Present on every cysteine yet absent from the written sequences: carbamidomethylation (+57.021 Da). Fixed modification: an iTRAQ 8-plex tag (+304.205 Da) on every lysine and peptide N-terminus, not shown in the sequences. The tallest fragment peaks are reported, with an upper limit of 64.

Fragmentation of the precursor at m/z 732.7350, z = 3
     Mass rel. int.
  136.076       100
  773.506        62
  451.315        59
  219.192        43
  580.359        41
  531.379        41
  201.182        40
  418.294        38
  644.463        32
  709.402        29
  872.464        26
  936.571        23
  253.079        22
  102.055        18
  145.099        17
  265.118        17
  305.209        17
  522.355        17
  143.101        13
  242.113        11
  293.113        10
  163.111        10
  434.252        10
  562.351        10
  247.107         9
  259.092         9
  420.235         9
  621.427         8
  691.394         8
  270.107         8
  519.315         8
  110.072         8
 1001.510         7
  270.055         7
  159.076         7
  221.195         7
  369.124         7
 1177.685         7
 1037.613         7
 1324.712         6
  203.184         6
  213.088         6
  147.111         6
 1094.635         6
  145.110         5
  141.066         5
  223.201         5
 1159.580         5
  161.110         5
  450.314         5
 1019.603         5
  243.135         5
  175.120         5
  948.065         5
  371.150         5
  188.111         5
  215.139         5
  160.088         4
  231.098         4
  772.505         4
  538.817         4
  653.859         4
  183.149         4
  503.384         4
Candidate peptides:
1. LLLEYTGTEYEEK (prob. 0.99)
Modifications: only the fixed ones
Intensity explained: 66%
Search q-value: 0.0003
Protein match: Glutathione S-transferase (C7M84_002351, A0A423TR82)
Protein's organism: Penaeus vannamei
Observed mass: 2195.183 Da
Residues whose order the peaks leave open: none
Fragment matches: 451.315: y1+ | 580.359: y2+ | 709.402: y3+ | 872.464: y4+ | 1001.510: y5+ | 1159.580: y7+ | 418.294: b1+ | 531.379: b2+ | 644.463: b3+ | 773.506: b4+ | 936.571: b5+ | 1037.613: b6+ | 1094.635: b7+ | 1324.712: b9+ | 562.351: y2-H2O+ | 691.394: y3-H2O+ | 1019.603: b6-H2O+ | 1177.685: b8-H2O+ | 503.384: a2+ | 141.066: internal TG-H2O | 159.076: internal TG | 213.088: internal TE-H2O | 215.139: internal LE-CO | 231.098: internal TE | 243.135: internal LE | 247.107: internal YT-H2O | 259.092: internal EE | 265.118: internal YT | 293.113: internal EY | 102.055: immonium E | 136.076: immonium Y | 305.209: tag ion

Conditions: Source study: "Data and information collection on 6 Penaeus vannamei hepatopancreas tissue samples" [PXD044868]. Sample origin: Penaeus vannamei. Experimental condition: material: hepatopancreas; treatment: white spot syndrome virus infection; time: 12 h post infection. The enzyme used for digestion was trypsin. The data come from Q Exactive HF.